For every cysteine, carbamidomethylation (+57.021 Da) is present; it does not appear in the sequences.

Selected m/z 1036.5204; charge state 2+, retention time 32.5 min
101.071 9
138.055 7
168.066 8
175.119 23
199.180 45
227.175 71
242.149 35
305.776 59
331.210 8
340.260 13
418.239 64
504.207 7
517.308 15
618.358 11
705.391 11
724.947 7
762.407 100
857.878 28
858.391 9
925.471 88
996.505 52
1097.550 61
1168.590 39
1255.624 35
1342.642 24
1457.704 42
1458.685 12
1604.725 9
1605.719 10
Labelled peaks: 101.071 is imm(Q) | 175.119 is y1 | 199.180 is a2 | 227.175 is b2 | 242.149 is int(LQ) | 331.210 is y2 | 340.260 is b3 | 418.239 is y3 | 504.207 is int(LQM[Oxidation]D) | 517.308 is y4 | 618.358 is y5 | 705.391 is y6 | 762.407 is y7 | 857.878 is y16-H2O(2+) | 858.391 is y16-NH3(2+) | 925.471 is y8 | 996.505 is y9 | 1097.550 is y10 | 1168.590 is y11 | 1255.624 is y12 | 1342.642 is y13 | 1457.704 is y14 | 1604.725 is y15 | 1605.719 is y15 13C
Likeliest peptide: LLLQM[Oxidation]DSSATAYGSTVSK[Formyl]R - likely, 80%; else LLLQM[Oxidation]DSSATAYGSTVS[Formyl]KR - long shot, 5%
The site of the modification is ambiguous.
Protein match: Apolipoprotein B-100 (APOB, P04114)
Location: 1146-1164
Species: Homo sapiens
Neutral mass: 2071.026 Da

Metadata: The origin of the sample is Homo sapiens. Sample details: material: HDL from plasma; clinical group: healthy control (potential kidney donor). Digestion of the proteins employed trypsin. The instrument in this experiment was Q Exactive.